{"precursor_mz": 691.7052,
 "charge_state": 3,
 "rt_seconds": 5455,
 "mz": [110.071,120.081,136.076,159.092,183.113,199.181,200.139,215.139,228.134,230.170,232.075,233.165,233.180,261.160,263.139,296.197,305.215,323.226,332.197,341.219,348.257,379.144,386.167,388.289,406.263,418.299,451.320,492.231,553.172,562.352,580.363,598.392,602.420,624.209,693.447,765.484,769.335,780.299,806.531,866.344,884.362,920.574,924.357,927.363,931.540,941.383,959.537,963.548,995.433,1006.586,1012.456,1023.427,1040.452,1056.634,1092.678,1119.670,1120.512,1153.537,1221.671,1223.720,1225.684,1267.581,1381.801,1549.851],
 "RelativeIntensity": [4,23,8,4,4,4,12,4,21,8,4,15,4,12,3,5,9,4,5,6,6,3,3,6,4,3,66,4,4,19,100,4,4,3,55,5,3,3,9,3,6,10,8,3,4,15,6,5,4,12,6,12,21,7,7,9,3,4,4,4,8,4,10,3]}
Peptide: LFAC(cam)YNDGVINLLEK(tmtpro)
How sure: 0.99
Elemental formula: C88[13C]7H150N20[15N]2O27S
Mass error: +0.0 ppm
Cleavages seen: 12 of 14
Protein: Clathrin coat assembly protein AP180 (Snap91, Q05140)
Position in protein: 207-221
Observed mass: 2072.094 Da
Order not fixed by the main ion series: L1-F2, Y5-N6
Fragment matches: y1 (451.320), y2 (580.363), y3 (693.447), y4 (806.531), y5 (920.574), b2 (261.160), b3 (332.197), b4 (492.231), b6 (769.335), b7 (884.362), b8 (941.383), b9 (1040.452), b10 (1153.537), b11 (1267.581), y2-H2O (562.352), b7-H2O (866.344), b8-NH3 (924.357), b9-NH3 (1023.427), a2 (233.165), a9 (1012.456), internal IN-CO (200.139), internal IN (228.134), internal AC(cam) (232.075), internal INL (341.219), internal FAC(cam) (379.144), internal NDGV (386.167), internal C(cam)YND (553.172), immonium F (120.081), immonium Y (136.076), cleaved tag (305.215)

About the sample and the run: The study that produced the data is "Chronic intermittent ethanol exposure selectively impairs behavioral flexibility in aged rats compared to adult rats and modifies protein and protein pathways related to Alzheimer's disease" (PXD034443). The specimen is from Rattus norvegicus. Recorded for this sample: material: hippocampus; time: aged (70 weeks old at start); tmt mix: ethanol gavage and water gavage rats; fraction: 6. Protease for the digest: trypsin. The instrument used was Q Exactive HF.